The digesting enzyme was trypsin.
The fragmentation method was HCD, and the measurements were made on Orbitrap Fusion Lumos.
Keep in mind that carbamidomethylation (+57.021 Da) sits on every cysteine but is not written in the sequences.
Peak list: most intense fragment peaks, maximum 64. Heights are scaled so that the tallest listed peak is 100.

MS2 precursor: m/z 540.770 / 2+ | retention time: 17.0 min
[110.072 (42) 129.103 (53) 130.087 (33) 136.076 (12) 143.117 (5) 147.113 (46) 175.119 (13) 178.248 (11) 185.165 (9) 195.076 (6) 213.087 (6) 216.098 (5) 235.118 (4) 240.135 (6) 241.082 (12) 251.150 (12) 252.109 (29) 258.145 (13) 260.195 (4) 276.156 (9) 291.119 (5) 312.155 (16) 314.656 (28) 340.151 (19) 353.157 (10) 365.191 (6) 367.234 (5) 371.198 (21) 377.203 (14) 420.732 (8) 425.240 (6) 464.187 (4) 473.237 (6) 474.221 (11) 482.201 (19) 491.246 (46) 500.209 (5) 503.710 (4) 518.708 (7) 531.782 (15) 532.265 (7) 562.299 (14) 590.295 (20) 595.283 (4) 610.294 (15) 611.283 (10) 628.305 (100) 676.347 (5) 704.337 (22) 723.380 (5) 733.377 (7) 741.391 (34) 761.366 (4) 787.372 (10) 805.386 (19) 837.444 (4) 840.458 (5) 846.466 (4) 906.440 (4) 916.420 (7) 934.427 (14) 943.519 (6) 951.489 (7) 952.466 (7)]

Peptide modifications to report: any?
Yes, the peptide bears cyclisation to pyroglutamate on the N-terminus.

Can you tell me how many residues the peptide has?
The peptide has 9 residues.

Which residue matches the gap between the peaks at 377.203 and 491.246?
The gap comes to 114.043. The residue that fits is asparagine (N), residue mass 114.043.

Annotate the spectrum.
imm(H) 110.072
y1-H2O 129.103
y1-NH3 130.087
y1 147.113
a2 213.087
internal NT 216.098
b2 241.082
internal IH 251.150
internal HN 252.109
y2-H2O 258.145
y2 276.156
a3 312.155
y5++ 314.656
b3 340.151
internal HNT 353.157
internal IHN 365.191
y6++ 371.198
y3 377.203
y7++ 420.732
y4-H2O 473.237
y4-NH3 474.221
internal HNTE 482.201
y4 491.246
a5 562.299
b5 590.295
y5-H2O 610.294
y5-NH3 611.283
y5 628.305
b6 704.337
y6-H2O 723.380
y6 741.391
b7-H2O 787.372
b7 805.386
y7 840.458
b8-H2O 916.420
b8 934.427
y8-H2O 951.489
y8-NH3 952.466

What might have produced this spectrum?
[Gln->pyro-Glu]-QEVIHNTEK [99%]

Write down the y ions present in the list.
y1, y2, y3, y4, y5, y6 and y7.

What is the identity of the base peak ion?
m/z 628.305 = y5; the last 5 residues (HNTEK), charge 1+.

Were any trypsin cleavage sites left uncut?
No.